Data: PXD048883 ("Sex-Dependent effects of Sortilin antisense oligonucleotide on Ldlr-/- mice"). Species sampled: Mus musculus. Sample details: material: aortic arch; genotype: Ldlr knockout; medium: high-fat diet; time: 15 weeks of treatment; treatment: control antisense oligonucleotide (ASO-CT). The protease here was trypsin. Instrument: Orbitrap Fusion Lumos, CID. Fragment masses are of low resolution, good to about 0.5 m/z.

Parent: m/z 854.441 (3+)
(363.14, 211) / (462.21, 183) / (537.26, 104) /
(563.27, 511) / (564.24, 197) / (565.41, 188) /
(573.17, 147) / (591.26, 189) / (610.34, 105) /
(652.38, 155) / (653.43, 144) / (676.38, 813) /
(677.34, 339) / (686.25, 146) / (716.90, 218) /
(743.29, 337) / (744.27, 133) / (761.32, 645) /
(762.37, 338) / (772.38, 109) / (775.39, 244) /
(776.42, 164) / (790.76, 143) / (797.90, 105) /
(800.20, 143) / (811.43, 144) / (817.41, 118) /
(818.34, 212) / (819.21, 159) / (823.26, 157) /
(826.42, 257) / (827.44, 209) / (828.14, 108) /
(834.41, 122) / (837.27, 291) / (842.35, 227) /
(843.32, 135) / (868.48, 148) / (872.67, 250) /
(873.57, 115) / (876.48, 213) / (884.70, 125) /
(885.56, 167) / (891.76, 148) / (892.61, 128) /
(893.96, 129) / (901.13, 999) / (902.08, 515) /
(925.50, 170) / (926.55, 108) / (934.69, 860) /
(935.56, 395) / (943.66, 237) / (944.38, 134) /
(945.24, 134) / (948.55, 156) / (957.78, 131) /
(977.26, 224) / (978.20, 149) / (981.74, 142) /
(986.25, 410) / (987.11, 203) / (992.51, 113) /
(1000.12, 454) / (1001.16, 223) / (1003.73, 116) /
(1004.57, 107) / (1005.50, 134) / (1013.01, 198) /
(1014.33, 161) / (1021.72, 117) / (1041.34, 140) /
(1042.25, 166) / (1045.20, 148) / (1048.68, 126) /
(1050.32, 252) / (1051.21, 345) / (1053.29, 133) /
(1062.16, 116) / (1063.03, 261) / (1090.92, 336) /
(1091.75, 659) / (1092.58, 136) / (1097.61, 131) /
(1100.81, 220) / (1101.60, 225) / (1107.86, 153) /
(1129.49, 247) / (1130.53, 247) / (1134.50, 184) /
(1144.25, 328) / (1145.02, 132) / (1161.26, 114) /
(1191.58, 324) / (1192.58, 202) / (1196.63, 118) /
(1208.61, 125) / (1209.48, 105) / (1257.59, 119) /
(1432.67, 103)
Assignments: nothing assigned
Suggested sequence: no peptide assigned
Precursor neutral mass: 2560.301 Da